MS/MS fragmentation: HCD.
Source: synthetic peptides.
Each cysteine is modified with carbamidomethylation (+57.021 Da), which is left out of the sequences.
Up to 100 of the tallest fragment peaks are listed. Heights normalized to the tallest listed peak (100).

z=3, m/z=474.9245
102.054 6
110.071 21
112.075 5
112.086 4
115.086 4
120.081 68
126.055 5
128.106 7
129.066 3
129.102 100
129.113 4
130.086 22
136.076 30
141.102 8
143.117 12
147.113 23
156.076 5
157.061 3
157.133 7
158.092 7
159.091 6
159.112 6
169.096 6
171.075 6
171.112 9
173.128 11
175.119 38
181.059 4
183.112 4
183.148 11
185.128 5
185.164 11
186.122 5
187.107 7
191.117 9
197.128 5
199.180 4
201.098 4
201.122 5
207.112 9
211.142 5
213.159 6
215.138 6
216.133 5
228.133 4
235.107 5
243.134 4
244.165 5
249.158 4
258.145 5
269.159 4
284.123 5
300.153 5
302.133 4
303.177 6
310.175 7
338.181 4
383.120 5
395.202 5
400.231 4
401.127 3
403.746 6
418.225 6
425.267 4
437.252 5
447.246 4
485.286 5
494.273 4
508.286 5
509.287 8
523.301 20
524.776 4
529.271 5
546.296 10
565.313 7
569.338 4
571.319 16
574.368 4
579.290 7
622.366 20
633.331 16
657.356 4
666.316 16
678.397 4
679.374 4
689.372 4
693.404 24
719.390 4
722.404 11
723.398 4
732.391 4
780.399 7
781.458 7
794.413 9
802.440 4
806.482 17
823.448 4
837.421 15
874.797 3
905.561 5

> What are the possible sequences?
ESDSVVLAVGYRK (firm, 99%)

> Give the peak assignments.
102.054 a1
112.086 imm(R-17)
129.102 y1-18
129.113 imm(R)
130.086 y1-17
136.076 imm(Y)
147.113 y1
228.133 int(AVG)
284.123 int(DSV-18)
302.133 int(DSV)
303.177 y5-17^2+
401.127 b4-18
403.746 y7^2+
523.301 y4
622.366 y5
693.404 y6
806.482 y7
905.561 y8

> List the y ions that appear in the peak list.
y1, y4, y5, y6, y7 and y8.

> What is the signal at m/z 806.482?
That's y7 at m/z 806.482, in other words the last 7 residues (LAVGYRK), charge 1+.

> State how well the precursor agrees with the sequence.
Referenced to the computed m/z of 474.9244, the error is +0.2 ppm.